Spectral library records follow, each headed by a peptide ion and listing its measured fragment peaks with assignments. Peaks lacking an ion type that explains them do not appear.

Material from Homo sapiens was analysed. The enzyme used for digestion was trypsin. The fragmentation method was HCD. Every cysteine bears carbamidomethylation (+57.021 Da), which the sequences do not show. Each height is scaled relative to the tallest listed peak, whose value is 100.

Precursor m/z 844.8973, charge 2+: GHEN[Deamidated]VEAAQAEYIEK
110.07	19	H immonium
129.10	12	y1-H2O
130.09	7	y1-NH3
136.08	11	Y immonium
147.11	7	y1
167.09	23	a2
195.09	100	b2
258.15	28	y2-H2O
267.11	6	HE internal
276.16	22	y2
306.12	29	b3-H2O
324.13	48	b3
389.24	12	y3
421.15	6	b4-H2O
439.16	26	b4
510.24	9	a5
520.22	6	b5-H2O
538.23	29	b5
552.31	43	y4
667.27	12	b6
752.38	22	y6
951.48	26	y8
1022.52	28	y9
1137.49	7	b11
1151.57	33	y10
1365.65	7	y12
1494.72	8	y13
1495.71	9	y13 iso1
Assignment confidence: confident, 99%

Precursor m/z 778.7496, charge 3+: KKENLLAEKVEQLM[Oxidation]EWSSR
101.11	11	a1
129.10	100	b2 2+
175.12	14	y1
240.17	11	b2-NH3
257.20	28	b2
258.11	10	EQ internal
262.15	11	y2
349.19	23	y3
386.25	15	b3
527.82	25	b9 2+
535.27	18	y4
568.35	12	b10-H2O 2+
577.35	32	b10 2+
613.37	20	b5
641.88	33	b11 2+
664.31	24	y5
705.91	23	b12 2+
726.45	21	b6
747.34	24	y6-CH4SO
757.41	78	parent-CH4SO 3+
769.39	10	y12 2+
772.76	10	parent-H2O 3+
773.07	50	parent-NH3 3+
811.34	32	y6
861.43	35	y14 2+
924.43	30	y7
926.54	25	b8
1039.52	55	y17 2+
1103.59	26	y18 2+
Assignment confidence: confident, 99%

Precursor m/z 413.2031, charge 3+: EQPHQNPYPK
110.07	41	H immonium
129.10	47	y1-H2O
130.09	17	y1-NH3
136.08	12	Y immonium
147.11	27	y1
207.12	11	PH-CO internal
212.10	16	NP internal
226.12	6	QP internal
226.15	16	y2-H2O
233.13	9	PY-CO internal
235.12	36	PH internal
240.10	30	b2-H2O
241.08	5	b2-NH3
244.17	100	y2
252.64	14	y4 2+
261.12	9	PY internal
363.18	10	QPH internal
380.17	13	HQN internal
407.23	14	y3
442.22	20	y7 2+
474.21	7	b4-H2O
477.22	30	PHQN internal
490.75	14	y8 2+
504.28	16	y4
602.27	6	b5-H2O
618.32	6	y5
716.31	12	b6-H2O
737.33	7	PHQNPY internal
746.38	15	y6
883.44	10	y7
Assignment confidence: confident, 99%